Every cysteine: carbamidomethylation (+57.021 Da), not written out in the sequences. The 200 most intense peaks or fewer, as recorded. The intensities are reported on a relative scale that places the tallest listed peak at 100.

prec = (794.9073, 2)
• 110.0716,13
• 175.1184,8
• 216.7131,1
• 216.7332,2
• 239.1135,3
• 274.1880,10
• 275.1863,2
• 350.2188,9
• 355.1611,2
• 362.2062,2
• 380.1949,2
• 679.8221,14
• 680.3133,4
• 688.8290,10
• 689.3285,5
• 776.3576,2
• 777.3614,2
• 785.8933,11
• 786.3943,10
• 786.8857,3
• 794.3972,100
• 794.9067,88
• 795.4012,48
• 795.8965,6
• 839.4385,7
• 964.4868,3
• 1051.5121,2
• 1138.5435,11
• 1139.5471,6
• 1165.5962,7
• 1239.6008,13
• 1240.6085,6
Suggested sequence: VIHTSSGGSIYGSPAR
Est. probability: 0.90
Modifications: none; Error: -0.3 ppm; Intensity explained: 66%; Source protein: UDP-glucose 4-epimerase (UDP-galactose 4-epimerase) (FRAAL6008, Q0RD41); Protein positions: 116-131; Observed mass: 1587.800 Da; Order not fixed by the main ion series: V1-I2, G7-A15
Labelled peaks: 110.0716 is imm. H | 175.1184 is y(1) | 239.1135 is internal HT | 350.2188 is b(3) | 679.8221 is y(14)-H2O 2+ | 680.3133 is y(14)-NH3 2+ | 688.8290 is y(14) 2+ | 689.3285 is y(14) 2+ isotope | 785.8933 is precursor-H2O 2+ | 786.3943 is precursor-H2O 2+ isotope | 794.9067 is precursor 2+ | 795.4012 is precursor 2+ isotope | 795.8965 is precursor 2+ 2nd isotope | 964.4868 is y(10) | 1051.5121 is y(11) | 1138.5435 is y(12) | 1139.5471 is y(12) isotope | 1239.6008 is y(13) | 1240.6085 is y(13) isotope

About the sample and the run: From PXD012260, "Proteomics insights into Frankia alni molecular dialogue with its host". This one is from Frankia alni ACN14a. The sample: strain: ACN14a. Digestion was done with trypsin. Acquisition instrument: Q Exactive.